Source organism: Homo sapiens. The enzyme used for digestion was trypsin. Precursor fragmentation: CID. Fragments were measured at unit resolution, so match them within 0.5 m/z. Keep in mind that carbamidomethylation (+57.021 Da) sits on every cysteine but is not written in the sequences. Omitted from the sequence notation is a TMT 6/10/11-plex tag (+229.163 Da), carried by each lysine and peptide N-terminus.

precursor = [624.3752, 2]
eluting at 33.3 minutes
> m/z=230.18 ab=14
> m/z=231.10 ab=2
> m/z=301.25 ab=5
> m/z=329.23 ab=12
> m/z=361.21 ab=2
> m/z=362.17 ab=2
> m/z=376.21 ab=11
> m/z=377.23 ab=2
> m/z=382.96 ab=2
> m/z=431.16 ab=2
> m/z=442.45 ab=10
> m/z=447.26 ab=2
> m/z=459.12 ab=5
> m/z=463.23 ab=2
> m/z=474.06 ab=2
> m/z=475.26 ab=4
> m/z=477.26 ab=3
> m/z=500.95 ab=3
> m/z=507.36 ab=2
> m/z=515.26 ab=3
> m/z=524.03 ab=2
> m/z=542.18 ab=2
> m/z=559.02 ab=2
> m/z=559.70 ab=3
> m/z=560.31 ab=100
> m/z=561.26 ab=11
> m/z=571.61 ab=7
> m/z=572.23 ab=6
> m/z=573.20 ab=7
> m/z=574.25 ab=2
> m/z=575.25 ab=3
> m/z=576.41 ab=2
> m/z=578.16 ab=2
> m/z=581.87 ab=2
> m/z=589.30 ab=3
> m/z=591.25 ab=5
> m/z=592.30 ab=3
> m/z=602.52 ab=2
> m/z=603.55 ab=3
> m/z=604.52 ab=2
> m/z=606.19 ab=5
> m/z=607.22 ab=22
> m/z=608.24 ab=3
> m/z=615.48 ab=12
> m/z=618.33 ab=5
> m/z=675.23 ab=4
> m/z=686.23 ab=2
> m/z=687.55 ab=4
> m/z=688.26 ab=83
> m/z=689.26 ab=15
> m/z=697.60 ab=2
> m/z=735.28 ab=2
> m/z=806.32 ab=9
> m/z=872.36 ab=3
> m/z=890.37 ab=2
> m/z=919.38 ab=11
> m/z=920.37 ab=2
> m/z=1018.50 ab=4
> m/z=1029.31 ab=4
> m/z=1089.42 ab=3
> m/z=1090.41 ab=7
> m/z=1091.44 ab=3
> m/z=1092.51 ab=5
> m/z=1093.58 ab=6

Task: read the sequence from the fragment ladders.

Neutral precursor mass: 1246.736 Da, from m/z 624.3752 at charge 2+.

The y-ion series, read from the C-terminus, with a start of 19.018 (water plus a proton):
y1 376.21: +357.19 = K(+229.16)
y2 463.23: +87.02 = S
y3 560.31: +97.08 = P
y4 675.23: +114.92 = D
y5 806.32: +131.09 = M
y6 919.38: +113.06 = L/I
From the last y ion up to MH+: 328.36 = V with the terminal +229.16

The b series goes from the N-terminus, and its starting value is a proton (1.007):
b1 329.23: +328.22 = V with the terminal +229.16
b3 573.20: +243.97 = a gap, perhaps D + E, or F + P, or L/I + M, or M(+15.99) + P
b4 688.26: +115.06 = D
b6 872.36: +184.10 = a gap, perhaps A + L/I, or P + S
From the last b ion up to MH+ less water: 357.37 = K(+229.16)

The spectrum matches VIMDPSK, whose calculated mass is 1246.736 Da. The ladders do not distinguish L from I.

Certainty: firm
Ions assigned:
301.25	a1
329.23	b1
376.21	y1
377.23	y1+i
463.23	y2
542.18	y3-H2O
560.31	y3
561.26	y3+i
573.20	b3
574.25	b3+i
615.48	prec-H2O²⁺
675.23	y4
688.26	b4
689.26	b4+i
806.32	y5
872.36	b6
919.38	y6
920.37	y6+i